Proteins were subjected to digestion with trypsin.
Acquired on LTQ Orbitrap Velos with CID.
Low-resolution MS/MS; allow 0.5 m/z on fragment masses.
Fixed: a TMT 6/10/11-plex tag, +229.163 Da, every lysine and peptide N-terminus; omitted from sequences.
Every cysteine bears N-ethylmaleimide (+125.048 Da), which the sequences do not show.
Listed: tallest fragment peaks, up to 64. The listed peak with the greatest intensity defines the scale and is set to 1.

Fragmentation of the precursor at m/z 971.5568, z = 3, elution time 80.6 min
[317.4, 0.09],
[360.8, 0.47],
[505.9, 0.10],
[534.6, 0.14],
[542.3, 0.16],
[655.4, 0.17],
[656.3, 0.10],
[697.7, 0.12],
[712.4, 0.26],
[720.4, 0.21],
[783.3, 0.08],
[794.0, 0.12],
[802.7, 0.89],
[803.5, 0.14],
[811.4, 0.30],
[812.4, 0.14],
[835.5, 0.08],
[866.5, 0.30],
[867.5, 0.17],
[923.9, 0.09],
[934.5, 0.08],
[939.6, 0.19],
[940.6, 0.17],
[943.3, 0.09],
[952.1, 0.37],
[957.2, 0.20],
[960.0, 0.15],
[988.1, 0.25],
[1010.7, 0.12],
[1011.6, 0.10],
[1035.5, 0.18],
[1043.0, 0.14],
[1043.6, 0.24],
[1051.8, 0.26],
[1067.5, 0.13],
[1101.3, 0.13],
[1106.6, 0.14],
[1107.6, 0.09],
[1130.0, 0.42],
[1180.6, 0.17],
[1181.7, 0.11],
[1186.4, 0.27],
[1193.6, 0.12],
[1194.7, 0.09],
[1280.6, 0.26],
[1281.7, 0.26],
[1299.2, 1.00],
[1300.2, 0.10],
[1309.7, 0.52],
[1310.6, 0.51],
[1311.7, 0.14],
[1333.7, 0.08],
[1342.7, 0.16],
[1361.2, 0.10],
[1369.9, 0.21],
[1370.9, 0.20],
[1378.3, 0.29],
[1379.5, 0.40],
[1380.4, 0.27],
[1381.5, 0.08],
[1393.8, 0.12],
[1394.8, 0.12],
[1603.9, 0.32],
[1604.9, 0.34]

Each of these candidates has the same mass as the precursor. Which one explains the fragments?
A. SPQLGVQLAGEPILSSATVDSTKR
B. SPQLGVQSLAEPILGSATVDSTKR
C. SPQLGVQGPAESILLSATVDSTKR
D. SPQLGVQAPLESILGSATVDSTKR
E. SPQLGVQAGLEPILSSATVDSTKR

SPQLGVQAGLEPILSSATVDSTKR, listed as E.

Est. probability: 0.99
Assignments: {"317.4": "y3^2", "360.8": "y4^2", "505.9": "b8^2", "542.3": "b3", "655.4": "b4", "712.4": "b5", "720.4": "y4", "802.7": "y13^2", "811.4": "b6", "812.4": "b6 isotope", "835.5": "y5", "923.9": "y15^2", "934.5": "y6", "939.6": "b7", "952.1": "y16^2", "1010.7": "b8", "1035.5": "y7", "1051.8": "y18^2", "1067.5": "b9", "1101.3": "y19^2", "1106.6": "y8", "1107.6": "y8 isotope", "1130.0": "y20^2", "1180.6": "b10", "1181.7": "b10 isotope", "1186.4": "y21^2", "1193.6": "y9", "1194.7": "y9 isotope", "1280.6": "y10", "1299.2": "y23^2", "1309.7": "b11", "1310.6": "b11 isotope", "1361.2": "b23-NH3^2 or b23-H2O^2", "1369.9": "b23^2", "1393.8": "y11", "1394.8": "y11 isotope", "1603.9": "y13", "1604.9": "y13 isotope"}